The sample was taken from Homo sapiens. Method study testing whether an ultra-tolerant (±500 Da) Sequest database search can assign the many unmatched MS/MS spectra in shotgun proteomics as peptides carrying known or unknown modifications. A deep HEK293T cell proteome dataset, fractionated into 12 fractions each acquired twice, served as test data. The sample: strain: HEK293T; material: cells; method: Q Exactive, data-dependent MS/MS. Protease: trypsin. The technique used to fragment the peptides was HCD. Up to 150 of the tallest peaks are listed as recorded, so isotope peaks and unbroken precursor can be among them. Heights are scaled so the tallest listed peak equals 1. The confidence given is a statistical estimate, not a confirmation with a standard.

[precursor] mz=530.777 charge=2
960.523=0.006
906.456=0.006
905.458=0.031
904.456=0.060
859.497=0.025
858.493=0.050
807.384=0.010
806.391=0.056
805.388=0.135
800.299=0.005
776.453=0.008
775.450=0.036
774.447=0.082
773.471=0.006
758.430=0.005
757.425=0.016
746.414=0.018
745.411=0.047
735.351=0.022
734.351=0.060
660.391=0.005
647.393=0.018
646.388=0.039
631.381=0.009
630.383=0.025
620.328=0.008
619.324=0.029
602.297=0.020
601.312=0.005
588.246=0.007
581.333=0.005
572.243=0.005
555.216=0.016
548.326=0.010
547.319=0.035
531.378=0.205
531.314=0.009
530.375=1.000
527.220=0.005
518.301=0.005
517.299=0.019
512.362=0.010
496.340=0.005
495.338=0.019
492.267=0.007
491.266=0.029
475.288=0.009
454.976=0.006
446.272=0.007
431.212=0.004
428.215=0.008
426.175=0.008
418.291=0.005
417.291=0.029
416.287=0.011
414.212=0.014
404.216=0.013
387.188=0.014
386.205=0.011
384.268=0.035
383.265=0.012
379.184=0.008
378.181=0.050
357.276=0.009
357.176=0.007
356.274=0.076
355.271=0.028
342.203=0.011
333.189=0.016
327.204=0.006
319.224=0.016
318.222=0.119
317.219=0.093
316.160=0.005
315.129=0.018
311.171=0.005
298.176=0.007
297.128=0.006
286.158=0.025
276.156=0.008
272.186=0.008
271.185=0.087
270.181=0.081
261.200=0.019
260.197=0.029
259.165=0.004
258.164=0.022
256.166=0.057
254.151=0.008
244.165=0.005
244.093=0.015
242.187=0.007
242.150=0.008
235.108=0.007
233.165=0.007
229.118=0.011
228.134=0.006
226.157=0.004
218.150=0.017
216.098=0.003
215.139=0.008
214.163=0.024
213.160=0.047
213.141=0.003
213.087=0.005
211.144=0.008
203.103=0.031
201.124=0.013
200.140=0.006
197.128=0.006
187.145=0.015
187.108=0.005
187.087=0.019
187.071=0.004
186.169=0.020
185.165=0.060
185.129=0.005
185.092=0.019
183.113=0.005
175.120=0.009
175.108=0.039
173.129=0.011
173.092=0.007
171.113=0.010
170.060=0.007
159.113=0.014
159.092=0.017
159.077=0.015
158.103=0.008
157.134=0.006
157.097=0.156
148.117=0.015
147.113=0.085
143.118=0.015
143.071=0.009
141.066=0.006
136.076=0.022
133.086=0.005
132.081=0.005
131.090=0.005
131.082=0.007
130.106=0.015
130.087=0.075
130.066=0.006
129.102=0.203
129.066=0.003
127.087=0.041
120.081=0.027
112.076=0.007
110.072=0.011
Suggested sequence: [Carbamyl]-IVADQLC[Carbamidomethyl]AK
Est. probability: 0.99
Alternatives: -
Bond coverage: 8 of 8
Protein match: IST1 homolog (IST1, P53990)
Residues: 119-127
Order not fixed by the main ion series: none
Ions assigned:
ion	m/z
y1 +K	147.11
y2 +A	218.15
y3 +C[Carbamidomethyl]	378.18
y4 +L	491.27
y5 +Q	619.32
y6 +D	734.35
y7 +A	805.39
y8 +V	904.46
b1 +[Carbamyl]-I	157.10
b2 +V	256.17
b3 +A	327.20
y1-NH3	130.09
y2-H2O	200.14
y2-NH3	201.12
y5-NH3	602.30
a1	129.10
ADQ internal	315.13
DQL internal	357.18
ADQL internal	428.22
a1 13C	130.11
y1-NH3 13C	131.09
y1 13C	148.12
b1 13C	158.10
y3 13C	379.18
y4 13C	492.27
y5 13C	620.33
y6 13C	735.35
y7 13C	806.39
y8 13C	905.46
y8 13C2	906.46